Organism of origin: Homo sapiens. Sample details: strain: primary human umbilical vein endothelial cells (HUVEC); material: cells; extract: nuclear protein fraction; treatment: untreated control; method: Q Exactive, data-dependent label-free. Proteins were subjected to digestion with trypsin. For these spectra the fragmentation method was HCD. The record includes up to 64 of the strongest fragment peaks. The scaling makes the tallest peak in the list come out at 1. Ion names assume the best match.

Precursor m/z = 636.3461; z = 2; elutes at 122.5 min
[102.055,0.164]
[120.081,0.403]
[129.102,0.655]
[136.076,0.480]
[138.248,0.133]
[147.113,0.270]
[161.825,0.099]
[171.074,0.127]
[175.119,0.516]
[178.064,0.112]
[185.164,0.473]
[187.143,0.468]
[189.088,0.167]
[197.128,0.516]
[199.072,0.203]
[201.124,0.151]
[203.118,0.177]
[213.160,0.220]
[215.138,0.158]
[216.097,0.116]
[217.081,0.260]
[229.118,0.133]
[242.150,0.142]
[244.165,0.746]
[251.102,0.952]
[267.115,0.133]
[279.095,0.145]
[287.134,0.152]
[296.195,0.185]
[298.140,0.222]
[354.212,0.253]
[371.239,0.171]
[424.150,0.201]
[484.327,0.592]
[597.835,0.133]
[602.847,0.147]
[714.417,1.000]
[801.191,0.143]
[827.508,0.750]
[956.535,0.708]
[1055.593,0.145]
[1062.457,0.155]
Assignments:
immonium E 102.055
y1 175.119
a2 189.088
b2-18 199.072
b2 217.081
b3-18 298.140
y3-17 354.212
y3 371.239
y4 484.327
y6 714.417
y7 827.508
y8 956.535
y9 1055.593
Interpretation: N[+0.9840]TVEITELPVR
Estimated confidence: high, 99%
Next best: nothing close
PTMs: deamidation on N1
Calculated monoisotopic mass: 1270.6769 Da
Share of listed intensity explained: 39%
Bond coverage: 7 of 10
Organism: Homo sapiens
Precursor neutral mass: 1270.678 Da
Order not fixed by the main ion series: N1-T2, T6-E7, P9-V10